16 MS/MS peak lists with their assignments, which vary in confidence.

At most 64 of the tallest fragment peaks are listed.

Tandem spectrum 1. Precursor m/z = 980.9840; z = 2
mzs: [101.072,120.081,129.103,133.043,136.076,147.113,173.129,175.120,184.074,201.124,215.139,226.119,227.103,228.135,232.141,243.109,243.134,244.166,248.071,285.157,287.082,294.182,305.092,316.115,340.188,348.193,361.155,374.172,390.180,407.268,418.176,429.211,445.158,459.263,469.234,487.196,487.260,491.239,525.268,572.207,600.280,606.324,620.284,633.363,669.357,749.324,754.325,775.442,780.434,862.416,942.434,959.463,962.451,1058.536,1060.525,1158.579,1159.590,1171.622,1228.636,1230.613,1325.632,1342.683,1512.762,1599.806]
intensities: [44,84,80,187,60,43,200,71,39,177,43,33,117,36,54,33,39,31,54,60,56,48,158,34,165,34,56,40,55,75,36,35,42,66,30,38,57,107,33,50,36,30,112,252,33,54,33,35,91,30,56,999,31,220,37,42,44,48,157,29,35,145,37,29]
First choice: unidentified

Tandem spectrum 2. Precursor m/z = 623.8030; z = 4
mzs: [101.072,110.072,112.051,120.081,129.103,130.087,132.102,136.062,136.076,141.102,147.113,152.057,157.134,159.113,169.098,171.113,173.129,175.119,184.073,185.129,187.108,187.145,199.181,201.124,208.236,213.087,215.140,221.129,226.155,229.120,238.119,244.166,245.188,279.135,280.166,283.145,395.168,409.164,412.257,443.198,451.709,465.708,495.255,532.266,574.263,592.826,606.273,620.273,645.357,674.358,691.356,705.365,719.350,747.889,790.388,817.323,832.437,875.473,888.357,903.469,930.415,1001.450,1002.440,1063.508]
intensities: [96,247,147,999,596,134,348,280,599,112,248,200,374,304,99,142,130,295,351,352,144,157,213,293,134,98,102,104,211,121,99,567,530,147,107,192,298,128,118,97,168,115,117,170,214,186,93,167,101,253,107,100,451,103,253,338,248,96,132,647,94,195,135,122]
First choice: ITT[Phospho]PTSSAGTFYFEDRPKPAPK picked at isotope +1 (90%)
Modifications: phosphorylation on T3
Elemental formula: C110H168N27O37P
Intensity explained: 29%
Residues whose order the peaks leave open: I1-T2, T3-T10, F13-K18, P19-A20
Matched peaks: imm F 120.081; y1-H2O 129.103; y1-NH3 130.087; imm Y 136.076; y1 147.113; a2 187.145; b2 215.140; y2-H2O 226.155; y2 244.166; y4 412.257; y10++ 592.826; y11++ 674.358; y12++ 747.889

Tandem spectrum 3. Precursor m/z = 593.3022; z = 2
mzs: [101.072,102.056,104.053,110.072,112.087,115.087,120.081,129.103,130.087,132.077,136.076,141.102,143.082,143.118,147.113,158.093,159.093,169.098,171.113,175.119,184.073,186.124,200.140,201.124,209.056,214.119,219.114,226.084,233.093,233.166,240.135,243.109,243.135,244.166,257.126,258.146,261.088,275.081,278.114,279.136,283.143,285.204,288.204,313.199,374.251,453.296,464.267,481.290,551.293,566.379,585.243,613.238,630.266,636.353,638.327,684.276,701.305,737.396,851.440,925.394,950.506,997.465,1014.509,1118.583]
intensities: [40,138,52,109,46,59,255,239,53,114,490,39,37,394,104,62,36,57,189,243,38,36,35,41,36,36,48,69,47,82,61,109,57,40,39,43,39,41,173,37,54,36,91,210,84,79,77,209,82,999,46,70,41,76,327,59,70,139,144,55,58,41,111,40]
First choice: none found

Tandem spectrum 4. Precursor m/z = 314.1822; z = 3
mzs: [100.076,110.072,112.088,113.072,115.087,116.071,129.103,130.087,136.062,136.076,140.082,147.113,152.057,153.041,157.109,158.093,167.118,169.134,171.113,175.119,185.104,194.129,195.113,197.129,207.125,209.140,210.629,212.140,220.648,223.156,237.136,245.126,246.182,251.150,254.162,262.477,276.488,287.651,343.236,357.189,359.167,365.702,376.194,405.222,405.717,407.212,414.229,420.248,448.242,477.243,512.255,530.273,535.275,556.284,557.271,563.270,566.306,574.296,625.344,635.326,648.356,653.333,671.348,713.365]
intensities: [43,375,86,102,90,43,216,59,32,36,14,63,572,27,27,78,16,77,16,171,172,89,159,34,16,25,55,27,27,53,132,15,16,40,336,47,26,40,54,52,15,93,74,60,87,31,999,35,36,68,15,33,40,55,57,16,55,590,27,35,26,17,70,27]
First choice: IPRPTGGSR (99%)
Modifications: none
Elemental formula: C39H69N15O12
Intensity explained: 49%
Protein: Splicing factor U2AF subunit (NCU03039, Q7SDG9)
Location: 526-534
Residues whose order the peaks leave open: G6-S8
Matched peaks: imm R-NH3 112.088; y1-H2O 157.109; y1-NH3 158.093; y1 175.119; y2-NH3 245.126; PR internal 254.162; y8+++ 276.488; y6++ 287.651; y7-NH3++ 357.189; y4-NH3 359.167; y7++ 365.702; y4 376.194; y8-H2O++ 405.222; y8-NH3++ 405.717; y8++ 414.229; y5 477.243; y6-H2O 556.284; y6-NH3 557.271; PRPTGG internal 566.306; y6 574.296; y7-NH3 713.365

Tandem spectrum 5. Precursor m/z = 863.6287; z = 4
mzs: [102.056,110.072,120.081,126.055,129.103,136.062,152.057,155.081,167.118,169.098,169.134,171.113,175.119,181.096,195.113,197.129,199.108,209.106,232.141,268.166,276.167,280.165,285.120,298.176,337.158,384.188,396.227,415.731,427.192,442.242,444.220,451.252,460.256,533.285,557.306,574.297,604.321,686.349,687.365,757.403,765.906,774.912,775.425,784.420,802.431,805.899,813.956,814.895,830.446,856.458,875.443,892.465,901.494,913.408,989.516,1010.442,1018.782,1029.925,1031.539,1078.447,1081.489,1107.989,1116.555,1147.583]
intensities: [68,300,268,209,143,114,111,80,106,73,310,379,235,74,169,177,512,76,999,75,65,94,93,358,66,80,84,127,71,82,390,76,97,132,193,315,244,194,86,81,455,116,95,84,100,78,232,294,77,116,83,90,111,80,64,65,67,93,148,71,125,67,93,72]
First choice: none found

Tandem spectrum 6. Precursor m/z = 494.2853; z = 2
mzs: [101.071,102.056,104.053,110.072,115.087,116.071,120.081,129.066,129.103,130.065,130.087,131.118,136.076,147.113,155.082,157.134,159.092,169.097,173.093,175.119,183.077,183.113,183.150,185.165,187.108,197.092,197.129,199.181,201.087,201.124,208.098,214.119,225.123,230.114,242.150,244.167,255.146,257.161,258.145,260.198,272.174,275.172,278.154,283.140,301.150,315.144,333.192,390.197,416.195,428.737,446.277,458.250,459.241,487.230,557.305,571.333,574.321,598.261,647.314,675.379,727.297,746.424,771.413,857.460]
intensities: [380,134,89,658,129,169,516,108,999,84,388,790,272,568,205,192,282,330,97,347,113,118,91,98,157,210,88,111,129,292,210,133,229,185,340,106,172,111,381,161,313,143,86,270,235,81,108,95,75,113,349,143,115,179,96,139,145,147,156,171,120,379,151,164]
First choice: LQATQWLK (85%) or anything else (15%)
Modifications: none
Elemental formula: C46H74N12O12
Intensity explained: 38%
Protein: Sidoreflexin (NCU00227, Q7RZY4)
Location: 273-280
Residues whose order the peaks leave open: L1-Q2, T4-Q5
Matched peaks: imm Q 101.071; y1-H2O 129.103; y1-NH3 130.087; y1 147.113; imm W 159.092; b2-NH3 225.123; b2 242.150; y2 260.198; QAT-H2O internal 283.140; QAT internal 301.150; TQW internal 416.195; y7-H2O++ 428.737; y3 446.277; ATQW internal 487.230; y4-NH3 557.305; y5 675.379; y6 746.424; y7-NH3 857.460

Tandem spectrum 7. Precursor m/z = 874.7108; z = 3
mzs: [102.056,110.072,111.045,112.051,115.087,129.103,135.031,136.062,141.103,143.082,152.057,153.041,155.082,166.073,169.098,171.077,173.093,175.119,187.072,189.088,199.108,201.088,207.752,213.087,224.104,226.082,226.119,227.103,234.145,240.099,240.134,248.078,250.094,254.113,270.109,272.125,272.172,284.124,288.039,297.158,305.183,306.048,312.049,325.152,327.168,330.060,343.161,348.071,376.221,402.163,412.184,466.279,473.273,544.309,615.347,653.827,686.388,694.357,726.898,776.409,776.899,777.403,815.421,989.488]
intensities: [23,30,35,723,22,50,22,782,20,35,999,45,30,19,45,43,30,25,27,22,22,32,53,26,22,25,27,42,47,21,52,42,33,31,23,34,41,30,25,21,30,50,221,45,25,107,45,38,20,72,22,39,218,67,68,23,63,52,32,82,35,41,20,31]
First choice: GETNHEGRT[Phospho]WPFGHGGHGNQNPR (25%) or GET[Phospho]NHEGRTWPFGHGGHGNQNPR (15%) or anything else (60%)
Matched peaks (first sequence): imm E 102.056; imm H 110.072; y1 175.119; b2 187.072; y2 272.172; b4 402.163

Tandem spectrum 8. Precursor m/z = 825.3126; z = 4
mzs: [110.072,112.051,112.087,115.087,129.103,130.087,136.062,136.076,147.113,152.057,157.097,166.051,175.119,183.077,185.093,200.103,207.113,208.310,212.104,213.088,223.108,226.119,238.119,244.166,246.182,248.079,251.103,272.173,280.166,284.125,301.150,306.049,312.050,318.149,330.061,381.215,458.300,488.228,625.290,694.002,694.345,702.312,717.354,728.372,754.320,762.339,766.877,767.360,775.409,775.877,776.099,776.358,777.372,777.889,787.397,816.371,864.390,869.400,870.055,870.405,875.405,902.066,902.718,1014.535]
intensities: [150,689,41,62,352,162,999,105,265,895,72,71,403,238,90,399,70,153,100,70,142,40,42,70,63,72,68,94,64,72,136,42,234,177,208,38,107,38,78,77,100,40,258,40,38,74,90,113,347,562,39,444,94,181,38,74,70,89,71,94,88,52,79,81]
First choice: no confident match

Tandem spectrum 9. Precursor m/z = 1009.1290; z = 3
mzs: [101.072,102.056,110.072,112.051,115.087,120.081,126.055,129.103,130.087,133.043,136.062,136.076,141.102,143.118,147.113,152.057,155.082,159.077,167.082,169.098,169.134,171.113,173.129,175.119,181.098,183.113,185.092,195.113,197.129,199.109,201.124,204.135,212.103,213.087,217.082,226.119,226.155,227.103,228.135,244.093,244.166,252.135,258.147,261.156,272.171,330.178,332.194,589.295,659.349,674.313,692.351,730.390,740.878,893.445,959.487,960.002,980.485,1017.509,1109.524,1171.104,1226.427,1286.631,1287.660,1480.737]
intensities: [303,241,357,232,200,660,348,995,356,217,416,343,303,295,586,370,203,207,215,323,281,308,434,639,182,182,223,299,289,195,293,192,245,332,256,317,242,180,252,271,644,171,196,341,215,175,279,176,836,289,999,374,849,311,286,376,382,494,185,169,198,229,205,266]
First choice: no confident match

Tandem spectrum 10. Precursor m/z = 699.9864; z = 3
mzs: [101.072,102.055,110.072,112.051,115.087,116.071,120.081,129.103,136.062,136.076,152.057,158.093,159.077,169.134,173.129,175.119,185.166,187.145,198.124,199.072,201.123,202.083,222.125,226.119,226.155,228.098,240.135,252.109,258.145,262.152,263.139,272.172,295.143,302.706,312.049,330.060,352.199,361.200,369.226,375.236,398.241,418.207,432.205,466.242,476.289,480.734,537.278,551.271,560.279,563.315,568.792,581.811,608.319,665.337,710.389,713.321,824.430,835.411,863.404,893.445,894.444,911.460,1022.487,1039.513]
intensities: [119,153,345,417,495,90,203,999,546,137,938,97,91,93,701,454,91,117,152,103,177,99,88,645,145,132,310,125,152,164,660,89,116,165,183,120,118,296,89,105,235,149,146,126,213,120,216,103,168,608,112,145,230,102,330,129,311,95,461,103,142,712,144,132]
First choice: unidentified

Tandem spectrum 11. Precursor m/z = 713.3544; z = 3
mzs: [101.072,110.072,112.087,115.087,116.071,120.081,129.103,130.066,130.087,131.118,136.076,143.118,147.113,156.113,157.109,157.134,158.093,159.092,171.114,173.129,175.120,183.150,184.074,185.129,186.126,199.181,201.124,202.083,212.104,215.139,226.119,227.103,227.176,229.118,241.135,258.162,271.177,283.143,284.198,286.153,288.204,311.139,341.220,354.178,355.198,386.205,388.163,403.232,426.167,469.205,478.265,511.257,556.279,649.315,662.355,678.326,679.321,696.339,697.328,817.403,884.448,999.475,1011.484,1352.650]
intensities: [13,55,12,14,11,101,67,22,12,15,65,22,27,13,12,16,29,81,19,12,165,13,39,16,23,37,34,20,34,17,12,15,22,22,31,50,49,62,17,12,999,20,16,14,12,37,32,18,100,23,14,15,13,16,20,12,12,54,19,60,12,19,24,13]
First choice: WVSNWIPNAADAVSAGNHTK (85%) or anything else (15%)
Modifications: none
Elemental formula: C95H140N28O29
Intensity explained: 18%
Protein: Transcriptional regulatory protein RXT2 N-terminal domain-containing protein (NCU05979, Q7S217)
Location: 205-224
Residues whose order the peaks leave open: W1-V2, S3-I6, P7-A10, A12-A15, G16-T19
Matched peaks: imm H 110.072; y2-NH3++ 116.071; y1-H2O 129.103; y1-NH3 130.087; y1 147.113; imm W 159.092; a2 258.162; b2 286.153; y5 556.279; y7-H2O 696.339; y7-NH3 697.328; y16-H2O++ 817.403; y9 884.448; y10 999.475; y14 1352.650

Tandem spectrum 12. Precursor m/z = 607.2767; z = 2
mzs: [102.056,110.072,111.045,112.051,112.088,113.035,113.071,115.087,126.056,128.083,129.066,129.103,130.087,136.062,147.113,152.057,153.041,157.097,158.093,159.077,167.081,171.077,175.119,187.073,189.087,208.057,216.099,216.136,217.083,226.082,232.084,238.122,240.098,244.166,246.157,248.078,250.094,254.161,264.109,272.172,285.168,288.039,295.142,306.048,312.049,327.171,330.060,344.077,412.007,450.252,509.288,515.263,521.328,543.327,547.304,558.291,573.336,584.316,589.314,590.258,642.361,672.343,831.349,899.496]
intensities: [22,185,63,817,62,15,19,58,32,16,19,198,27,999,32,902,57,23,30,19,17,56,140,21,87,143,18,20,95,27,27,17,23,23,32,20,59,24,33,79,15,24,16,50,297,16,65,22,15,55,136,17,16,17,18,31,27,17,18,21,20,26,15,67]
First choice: TDGT[Phospho]TSLVSPR (15%) or TDGTTSLVS[Phospho]PR (15%) or SES[Phospho]GLSPNSKK (5%) or TDGTTS[Phospho]LVSPR (5%) or anything else (60%)
Matched peaks (first sequence): imm R-NH3 112.088; y1-NH3 158.093; y1 175.119; a2 189.087; b2 217.083; y2-H2O 254.161; y2 272.172; y9-H3PO4++ 450.252; parent-H3PO4++ 558.291; y9-H3PO4 899.496

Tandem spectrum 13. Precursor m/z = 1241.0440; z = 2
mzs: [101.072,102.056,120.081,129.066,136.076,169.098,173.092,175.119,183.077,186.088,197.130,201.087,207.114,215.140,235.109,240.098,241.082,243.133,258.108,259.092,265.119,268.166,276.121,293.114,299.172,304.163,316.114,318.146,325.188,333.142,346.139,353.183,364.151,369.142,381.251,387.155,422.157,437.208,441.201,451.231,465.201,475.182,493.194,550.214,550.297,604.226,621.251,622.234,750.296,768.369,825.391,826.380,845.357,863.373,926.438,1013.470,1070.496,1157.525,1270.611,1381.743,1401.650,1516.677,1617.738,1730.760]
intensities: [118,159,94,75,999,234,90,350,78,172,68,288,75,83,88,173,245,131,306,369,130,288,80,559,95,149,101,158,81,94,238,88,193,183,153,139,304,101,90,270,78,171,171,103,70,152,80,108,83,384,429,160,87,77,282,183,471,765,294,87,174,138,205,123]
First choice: none found

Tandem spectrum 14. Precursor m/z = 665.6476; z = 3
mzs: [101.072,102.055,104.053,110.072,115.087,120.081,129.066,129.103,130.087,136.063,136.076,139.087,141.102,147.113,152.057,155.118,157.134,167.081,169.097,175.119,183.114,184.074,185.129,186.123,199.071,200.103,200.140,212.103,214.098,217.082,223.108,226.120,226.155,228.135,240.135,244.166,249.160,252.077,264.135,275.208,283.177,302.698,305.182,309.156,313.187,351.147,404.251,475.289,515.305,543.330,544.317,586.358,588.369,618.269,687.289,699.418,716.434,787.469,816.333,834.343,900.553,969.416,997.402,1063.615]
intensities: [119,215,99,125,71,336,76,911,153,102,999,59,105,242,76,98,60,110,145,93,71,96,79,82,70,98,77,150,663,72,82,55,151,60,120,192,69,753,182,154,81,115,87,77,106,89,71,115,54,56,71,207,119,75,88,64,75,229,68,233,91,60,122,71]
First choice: unidentified

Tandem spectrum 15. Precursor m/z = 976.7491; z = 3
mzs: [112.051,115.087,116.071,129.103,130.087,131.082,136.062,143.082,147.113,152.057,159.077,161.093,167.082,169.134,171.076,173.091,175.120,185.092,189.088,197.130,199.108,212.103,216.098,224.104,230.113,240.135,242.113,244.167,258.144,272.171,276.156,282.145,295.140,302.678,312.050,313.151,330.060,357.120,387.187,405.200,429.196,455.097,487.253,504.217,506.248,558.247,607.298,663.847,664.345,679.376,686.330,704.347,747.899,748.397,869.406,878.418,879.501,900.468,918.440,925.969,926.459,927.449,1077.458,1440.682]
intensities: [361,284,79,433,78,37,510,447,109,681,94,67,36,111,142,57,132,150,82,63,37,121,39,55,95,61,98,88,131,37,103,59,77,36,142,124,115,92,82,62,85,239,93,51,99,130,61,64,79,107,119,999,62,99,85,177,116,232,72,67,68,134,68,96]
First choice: unidentified

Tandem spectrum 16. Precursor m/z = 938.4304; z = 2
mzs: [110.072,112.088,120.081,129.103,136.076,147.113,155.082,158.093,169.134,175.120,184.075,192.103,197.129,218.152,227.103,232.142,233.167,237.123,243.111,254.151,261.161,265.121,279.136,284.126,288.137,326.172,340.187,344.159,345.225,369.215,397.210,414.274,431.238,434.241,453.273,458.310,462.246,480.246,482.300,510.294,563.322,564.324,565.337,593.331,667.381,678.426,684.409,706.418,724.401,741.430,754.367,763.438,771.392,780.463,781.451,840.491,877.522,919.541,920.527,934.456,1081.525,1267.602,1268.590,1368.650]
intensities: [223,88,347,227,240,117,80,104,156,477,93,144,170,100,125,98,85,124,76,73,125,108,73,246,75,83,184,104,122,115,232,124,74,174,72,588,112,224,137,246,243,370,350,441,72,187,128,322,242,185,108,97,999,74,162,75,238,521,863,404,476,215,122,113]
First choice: no reliable match

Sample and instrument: Species: Neurospora crassa. Enzyme used for proteolysis: trypsin. Spectra were acquired on Q Exactive.